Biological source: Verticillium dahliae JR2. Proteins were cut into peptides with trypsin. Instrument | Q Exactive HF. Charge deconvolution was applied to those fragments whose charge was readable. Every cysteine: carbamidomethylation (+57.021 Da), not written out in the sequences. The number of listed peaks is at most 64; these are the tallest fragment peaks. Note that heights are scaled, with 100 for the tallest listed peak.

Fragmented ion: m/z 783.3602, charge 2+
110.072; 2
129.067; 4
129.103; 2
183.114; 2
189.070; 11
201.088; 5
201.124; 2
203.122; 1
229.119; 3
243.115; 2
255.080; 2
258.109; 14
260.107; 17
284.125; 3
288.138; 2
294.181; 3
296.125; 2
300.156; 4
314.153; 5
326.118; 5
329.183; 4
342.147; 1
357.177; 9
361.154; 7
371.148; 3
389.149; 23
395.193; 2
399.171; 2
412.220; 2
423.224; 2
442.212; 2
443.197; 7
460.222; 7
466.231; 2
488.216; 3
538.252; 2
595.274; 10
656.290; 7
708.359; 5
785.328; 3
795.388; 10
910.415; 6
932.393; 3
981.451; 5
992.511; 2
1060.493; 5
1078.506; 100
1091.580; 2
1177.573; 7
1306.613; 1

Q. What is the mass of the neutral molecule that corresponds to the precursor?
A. The neutral mass is 1564.706 Da, from (m/z − 1.00728) × 2.

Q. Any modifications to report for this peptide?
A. No reportable modification.

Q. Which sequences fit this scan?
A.
* MGAEVPADSLGDEFK, probability 0.99

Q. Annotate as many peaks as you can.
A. 129.07 int(GA) | 129.10 y1-18 | 183.11 int(SL-18) | 189.07 b2 | 201.09 int(AE) | 201.12 int(SL) | 229.12 int(EV) | 258.11 int(GAE) | 260.11 b3 | 284.13 int(PAD) | 294.18 y2 | 300.16 int(AEV) | 357.18 int(GAEV) | 361.15 a4 | 389.15 b4 | 423.22 y3 | 460.22 a5 | 488.22 b5 | 538.25 y4 | 595.27 y5 | 708.36 y6 | 795.39 y7 | 910.42 y8 | 981.45 y9 | 1060.49 y10-18 | 1078.51 y10 | 1177.57 y11 | 1306.61 y12

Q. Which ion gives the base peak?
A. The annotation at m/z 1078.506 is y10, which stands for the last 10 residues (PADSLGDEFK), charge 1+.

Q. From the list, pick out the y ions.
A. y2, y3, y4, y5, y6, y7, y8, y9, y10, y11 and y12.

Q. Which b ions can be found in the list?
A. b2, b3, b4 and b5.

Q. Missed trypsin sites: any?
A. The peptide contains none.